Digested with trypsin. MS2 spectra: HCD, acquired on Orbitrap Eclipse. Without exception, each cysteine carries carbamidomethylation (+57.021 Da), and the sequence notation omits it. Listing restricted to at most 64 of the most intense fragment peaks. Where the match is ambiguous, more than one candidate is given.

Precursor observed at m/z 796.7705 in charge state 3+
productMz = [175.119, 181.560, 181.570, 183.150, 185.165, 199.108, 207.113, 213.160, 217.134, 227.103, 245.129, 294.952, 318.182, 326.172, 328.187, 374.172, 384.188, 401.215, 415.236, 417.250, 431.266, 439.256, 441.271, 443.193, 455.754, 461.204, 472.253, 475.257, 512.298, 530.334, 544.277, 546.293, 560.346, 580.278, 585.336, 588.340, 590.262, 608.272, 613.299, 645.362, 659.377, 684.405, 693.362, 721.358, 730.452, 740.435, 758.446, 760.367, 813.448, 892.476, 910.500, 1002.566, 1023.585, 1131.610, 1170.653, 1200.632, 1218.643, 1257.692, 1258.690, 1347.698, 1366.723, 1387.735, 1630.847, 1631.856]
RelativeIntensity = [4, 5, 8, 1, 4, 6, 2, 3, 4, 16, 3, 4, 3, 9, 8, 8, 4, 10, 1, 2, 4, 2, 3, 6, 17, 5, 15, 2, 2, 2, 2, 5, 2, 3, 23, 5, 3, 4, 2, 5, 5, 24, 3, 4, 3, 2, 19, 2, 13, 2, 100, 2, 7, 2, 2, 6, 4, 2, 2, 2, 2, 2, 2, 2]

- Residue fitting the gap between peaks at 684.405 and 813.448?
  Observed 129.043, residue mass 129.043, matched to glutamate (E).

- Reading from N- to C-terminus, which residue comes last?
  The residue is arginine (R).

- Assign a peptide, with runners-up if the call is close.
  VLDLFK(+42.01)PFESFLPEVIAPER
Reliability: 99%

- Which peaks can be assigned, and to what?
  y1 at 175.119, y3 at 401.215, y4 at 472.253, y5 at 585.336, y6 at 684.405, y7 at 813.448, y8 at 910.500, y8++ at 455.754, y9 at 1023.585, y9++ at 512.298, y10 at 1170.653, y11 at 1257.692, y14 at 1630.847, b2 at 213.160, b3 at 328.187, b4 at 441.271, b5 at 588.340, b6 at 758.446, b8 at 1002.566, b9 at 1131.610, b10 at 1218.643, y3-NH3 at 384.188, b6-H2O at 740.435, b10-H2O at 1200.632, b11-H2O at 1347.698, a2 at 185.165, a5 at 560.346, a6 at 730.452, internal-PE-CO at 199.108, internal-PF-CO at 217.134, internal-PE at 227.103, internal-PF at 245.129, internal-FK(+42.01) at 318.182, internal-PEV at 326.172, internal-PFE at 374.172, internal-FK(+42.01)P at 415.236, internal-LFK(+42.01) at 431.266, internal-LPEV at 439.256, internal-PFES at 461.204, internal-K(+42.01)PFE at 544.277, internal-DLFK(+42.01) at 546.293, internal-PFESF at 608.272, internal-PFESFL at 721.358, y11 iso1 at 1258.690, y14 iso1 at 1631.856

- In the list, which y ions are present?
  y1, y3, y4, y5, y6, y7, y8, y9, y10, y11 and y14.

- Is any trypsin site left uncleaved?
  Zero missed sites.